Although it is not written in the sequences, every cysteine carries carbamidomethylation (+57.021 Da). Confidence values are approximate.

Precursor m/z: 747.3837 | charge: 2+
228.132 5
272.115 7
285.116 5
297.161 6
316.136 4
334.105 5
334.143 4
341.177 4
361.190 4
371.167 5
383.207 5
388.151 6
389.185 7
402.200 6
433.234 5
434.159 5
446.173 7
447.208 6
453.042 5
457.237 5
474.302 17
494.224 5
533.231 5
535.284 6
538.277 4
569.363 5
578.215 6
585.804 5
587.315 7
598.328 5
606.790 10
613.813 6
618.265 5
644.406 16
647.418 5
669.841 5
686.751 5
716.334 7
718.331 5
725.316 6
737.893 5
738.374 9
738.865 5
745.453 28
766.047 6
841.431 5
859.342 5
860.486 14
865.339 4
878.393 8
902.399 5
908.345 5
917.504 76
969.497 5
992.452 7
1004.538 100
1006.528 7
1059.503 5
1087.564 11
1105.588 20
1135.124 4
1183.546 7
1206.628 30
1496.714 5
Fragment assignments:
y4	474.302
y6	644.406
y7	745.453
y8	860.486
y9	917.504
y10	1004.538
y11	1105.588
y12	1206.628
b4	389.185
y11-H2O	1087.564
a4	361.190
p-H2O++	738.374
p-NH3++	738.865
internal-MTT	334.143
Shortlist:
1. GVMTTSGDTGLSVIR | 0.99
PTMs: none; Calculated mass: 1492.7555 Da; Precursor mass error: -1.8 ppm; Explained intensity: 55%; From protein: Nuclear pore membrane glycoprotein 210 (Nup210, Q9QY81); Organism: Mus musculus; Observed mass: 1492.753 Da; Order not fixed by the main ion series: G1-M3, G10-L11, S12-R15

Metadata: In terms of species, the sample is from Mus musculus. Sample details: material: sperm from caudal epididymis; time: 8 weeks old; multiplexed genotypes: Tmem232 knockout and wild type. Digestion of the proteins employed trypsin. Acquisition instrument: timsTOF Pro. Note that fragments of known charge are reported as if singly charged.